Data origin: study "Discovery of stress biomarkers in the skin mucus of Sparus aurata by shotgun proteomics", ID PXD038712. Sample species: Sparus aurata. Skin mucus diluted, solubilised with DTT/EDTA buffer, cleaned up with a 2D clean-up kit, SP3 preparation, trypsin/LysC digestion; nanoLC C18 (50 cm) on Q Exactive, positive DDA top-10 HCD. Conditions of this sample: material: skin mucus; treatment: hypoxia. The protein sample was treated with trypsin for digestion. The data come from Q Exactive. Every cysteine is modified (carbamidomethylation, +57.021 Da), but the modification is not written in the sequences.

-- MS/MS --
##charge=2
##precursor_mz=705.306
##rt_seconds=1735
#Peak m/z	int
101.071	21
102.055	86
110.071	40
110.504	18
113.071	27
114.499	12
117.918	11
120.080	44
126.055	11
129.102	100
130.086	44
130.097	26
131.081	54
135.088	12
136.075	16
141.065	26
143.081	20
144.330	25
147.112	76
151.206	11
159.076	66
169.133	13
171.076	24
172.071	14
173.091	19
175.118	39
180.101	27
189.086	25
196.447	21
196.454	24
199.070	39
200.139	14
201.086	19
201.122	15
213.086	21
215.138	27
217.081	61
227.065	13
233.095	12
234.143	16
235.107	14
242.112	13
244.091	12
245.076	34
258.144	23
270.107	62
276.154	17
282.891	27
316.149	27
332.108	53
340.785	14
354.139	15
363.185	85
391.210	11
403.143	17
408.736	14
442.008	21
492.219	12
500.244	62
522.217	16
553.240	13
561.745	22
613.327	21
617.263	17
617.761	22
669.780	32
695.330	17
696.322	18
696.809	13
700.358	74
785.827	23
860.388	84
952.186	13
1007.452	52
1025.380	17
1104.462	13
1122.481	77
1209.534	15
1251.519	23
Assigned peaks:
147.112  y1
276.154  y2
363.185  y3
500.244  y4
613.327  y5
700.358  y6
860.388  y7
1007.452  y8
1122.481  y9
561.745  y9 2+
1251.519  y10
669.780  y11 2+
159.076  b2
403.143  b4
129.102  y1-H2O
130.086  y1-NH3
258.144  y2-H2O
1104.462  y9-H2O
617.263  y10-H2O 2+
141.065  b2-H2O
270.107  b3-H2O
131.081  a2
189.086  internal SE-CO
199.070  internal SE-H2O
201.122  internal SL
217.081  internal SE
227.065  internal ED-H2O
245.076  internal ED
332.108  internal SED
354.139  internal HSE
102.055  imm E
110.071  imm H
120.080  imm F
617.761  y10-H2O 2+ isotope
Candidate: ASEDFCSLHSEK
Reliability: firm
Modifications: only the fixed ones
Explained intensity: 65%
Bonds covered: 11 of 11